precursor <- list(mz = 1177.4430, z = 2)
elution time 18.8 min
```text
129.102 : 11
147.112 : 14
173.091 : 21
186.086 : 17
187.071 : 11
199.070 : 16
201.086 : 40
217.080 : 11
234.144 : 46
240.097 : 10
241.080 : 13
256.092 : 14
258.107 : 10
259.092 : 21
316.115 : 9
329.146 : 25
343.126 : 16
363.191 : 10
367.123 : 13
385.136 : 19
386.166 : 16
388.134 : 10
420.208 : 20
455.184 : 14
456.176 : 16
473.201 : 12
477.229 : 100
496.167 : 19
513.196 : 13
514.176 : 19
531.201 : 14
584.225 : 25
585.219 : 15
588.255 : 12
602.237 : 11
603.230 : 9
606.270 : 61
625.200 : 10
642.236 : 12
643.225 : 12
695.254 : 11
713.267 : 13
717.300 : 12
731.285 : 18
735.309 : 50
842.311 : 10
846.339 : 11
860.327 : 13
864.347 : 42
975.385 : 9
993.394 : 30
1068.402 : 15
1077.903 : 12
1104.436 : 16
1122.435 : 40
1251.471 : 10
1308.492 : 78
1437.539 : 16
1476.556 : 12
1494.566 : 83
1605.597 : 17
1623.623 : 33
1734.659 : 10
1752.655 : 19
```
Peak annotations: y1 (147.112) | y2 (234.144) | y3 (363.191) | y4 (420.208) | y5 (477.229) | y6 (606.270) | y7 (735.309) | y8 (864.347) | y9 (993.394) | y10 (1122.435) | y11 (1251.471) | y12 (1308.492) | y13 (1437.539) | y14 (1494.566) | y15 (1623.623) | y16 (1752.655) | b2 (201.086) | b3 (329.146) | b4 (386.166) | b5 (473.201) | b6 (602.237) | b7 (731.285) | b8 (860.327) | y1-H2O (129.102) | y6-H2O (588.255) | y7-H2O (717.300) | y8-H2O (846.339) | y9-H2O (975.385) | y10-H2O (1104.436) | y14-H2O (1476.556) | y15-H2O (1605.597) | y16-H2O (1734.659) | y20-H2O²⁺ (1068.402) | b5-H2O (455.184) | b5-NH3 (456.176) | b6-H2O (584.225) | b6-NH3 (585.219) | b7-H2O (713.267) | b8-H2O (842.311) | a2 (173.091) | int QG (186.086) | int EG (187.071) | int SE-H2O (199.070) | int SE (217.080) | int EQ-H2O (240.097) | int EE-H2O (241.080) | int EQ (258.107) | int EE (259.092) | int EEG (316.115) | int EEE (388.134)
Top hit: AEQGSEEEGEGEEEEEEGGESK
Certainty: high, 99%
Elemental formula: C90H136N24O50; Calculated monoisotopic mass: 2352.8837 Da; Precursor error: -5.2 ppm; Share of listed intensity explained: 86%; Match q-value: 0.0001; Source protein: ATP-binding cassette sub-family F member 1 (ABCF1, Q8NE71); Species: Homo sapiens; Measured neutral mass: 2352.871 Da; Residues whose order the peaks leave open: A1-E2

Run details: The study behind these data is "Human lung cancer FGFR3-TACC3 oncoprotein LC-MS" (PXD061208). The sample analysed here came from Homo sapiens. The study looks for interaction partners that may mediate oncogenesis driven by the FGFR3-TACC3 fusion in lung cancer. FLAG immunoprecipitates from A549 cells expressing FGFR3 or one of two FGFR3-TACC3 fusion variants (FTS, FTL) were analysed by label-free quantitative proteomics. Recorded for this sample: strain: A549; material: cell lysate immunoprecipitate; genotype: FGFR3 overexpression; extract: anti-FLAG immunoprecipitation. The digest was prepared with trypsin. For these measurements the instrument was Orbitrap Exploris 480 and fragmentation was done by HCD.